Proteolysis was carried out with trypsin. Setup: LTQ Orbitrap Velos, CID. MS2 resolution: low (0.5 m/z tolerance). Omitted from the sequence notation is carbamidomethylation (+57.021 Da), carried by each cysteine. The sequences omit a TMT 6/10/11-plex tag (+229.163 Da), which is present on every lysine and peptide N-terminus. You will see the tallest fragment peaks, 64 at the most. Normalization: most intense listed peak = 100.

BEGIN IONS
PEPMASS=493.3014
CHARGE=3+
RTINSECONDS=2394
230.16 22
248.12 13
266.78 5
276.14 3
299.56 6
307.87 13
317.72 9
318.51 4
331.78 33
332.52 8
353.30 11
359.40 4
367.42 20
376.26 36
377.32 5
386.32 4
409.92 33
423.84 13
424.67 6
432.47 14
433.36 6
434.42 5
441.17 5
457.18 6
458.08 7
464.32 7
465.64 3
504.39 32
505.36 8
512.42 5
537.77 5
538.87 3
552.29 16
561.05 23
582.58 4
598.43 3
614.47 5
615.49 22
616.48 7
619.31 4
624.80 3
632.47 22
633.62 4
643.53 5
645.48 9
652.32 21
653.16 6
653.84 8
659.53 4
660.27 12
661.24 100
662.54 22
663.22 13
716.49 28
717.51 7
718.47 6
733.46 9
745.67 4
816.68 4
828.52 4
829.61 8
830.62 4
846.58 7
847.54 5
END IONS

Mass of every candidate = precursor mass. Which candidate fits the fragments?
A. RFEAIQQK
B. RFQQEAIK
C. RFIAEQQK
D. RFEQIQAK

A.

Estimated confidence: near certain
Peak assignments: b3²⁺ (331.78), b4²⁺ (367.42), y1 (376.26), y1 13C (377.32), b1 (386.32), b5²⁺ (423.84), y2 (504.39), b7²⁺ (552.29), y3-H2O (614.47), y3-NH3 (615.49), y3-NH3 13C (616.48), y3 (632.47), y3 13C (633.62), b3-NH3 (645.48), b3 (662.54), b4 (733.46), y4 (745.67), y5 (816.68), b5-H2O (828.52), b5 (846.58), b5 13C (847.54)